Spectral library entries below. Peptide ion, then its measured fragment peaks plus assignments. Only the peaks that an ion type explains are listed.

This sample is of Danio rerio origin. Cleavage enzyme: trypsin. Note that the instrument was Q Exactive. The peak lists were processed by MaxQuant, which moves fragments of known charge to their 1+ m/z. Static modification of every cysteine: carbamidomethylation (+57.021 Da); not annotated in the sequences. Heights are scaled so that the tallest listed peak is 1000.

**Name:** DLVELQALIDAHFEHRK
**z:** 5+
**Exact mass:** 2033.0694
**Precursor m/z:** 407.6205
      m/z    I(rel) assignment
  101.071       144 Q immonium
  102.056        34 E immonium
  110.071       254 H immonium
  120.081        43 F immonium
  129.102        57    y1-H2O
  147.113        29        y1
  157.133       341 internal-AL-CO
  181.109        35 internal-AH-CO
  185.128        86 internal-AL
  201.123       718        a2
  209.103        91 internal-AH
  229.118       721        b2
  242.151        44 internal-LQ
  303.214        37        y2
  308.831        54      y7^3
  324.130        84 internal-DAH
  328.187       244        b3
  342.202        60 internal-LVE
  358.696        27      y5^2
  437.213        31 internal-IDAH
  440.273       160        y3
  457.228       182        b4
  511.252        38  y8-H2O^2
  511.744        43  y8-NH3^2
  567.797        45  y9-H2O^2
  569.312       168        y4
  668.855        37     y11^2
  716.382       328        y5
  853.442       346        y6
  924.479       547        y7
 1039.505       997        y8
 1135.565        68    y9-NH3
 1152.589      1000        y9
 1265.674       162       y10
 1447.768        30   b13-H2O
//
Assignment confidence: 0.99